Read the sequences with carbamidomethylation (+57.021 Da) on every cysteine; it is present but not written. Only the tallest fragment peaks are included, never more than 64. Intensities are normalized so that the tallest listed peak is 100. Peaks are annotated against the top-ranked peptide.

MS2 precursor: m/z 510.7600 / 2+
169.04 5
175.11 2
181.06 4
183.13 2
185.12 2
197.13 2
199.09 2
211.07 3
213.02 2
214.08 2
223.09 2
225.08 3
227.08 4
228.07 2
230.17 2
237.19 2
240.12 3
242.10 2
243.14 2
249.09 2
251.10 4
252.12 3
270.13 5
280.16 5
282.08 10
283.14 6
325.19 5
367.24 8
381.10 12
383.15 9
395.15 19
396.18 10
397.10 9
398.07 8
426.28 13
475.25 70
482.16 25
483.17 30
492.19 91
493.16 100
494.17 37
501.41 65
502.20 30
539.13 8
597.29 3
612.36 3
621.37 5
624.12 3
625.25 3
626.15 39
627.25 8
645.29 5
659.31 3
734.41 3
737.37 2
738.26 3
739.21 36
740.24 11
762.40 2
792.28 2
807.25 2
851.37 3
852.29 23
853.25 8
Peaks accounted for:
181.06	y(1) +R(+6)
282.08	y(2) +T
395.15	y(3) +I
482.16	y(4) +S
539.13	b(4)
626.15	b(5) +S
739.21	b(6) +I
251.10	a(2)
501.41	parent-18^2
627.25	b(5) 13C
740.24	b(6) 13C
Ranking:
  DYM(ox)ISITR(+6)	90%
Monoisotopic mass: 1019.5053 Da; Bond coverage: 4 of 7; Protein's organism: Homo sapiens; Measured neutral mass: 1019.505 Da; Order taken from the database: D1-I4

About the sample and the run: This sample is of Homo sapiens origin. Recorded for this sample: strain: 293T; material: cell lysate; extract: streptavidin affinity purification. Protein cleavage by trypsin. These spectra were measured on LTQ Orbitrap Velos. MS2 resolution: low (0.5 m/z tolerance).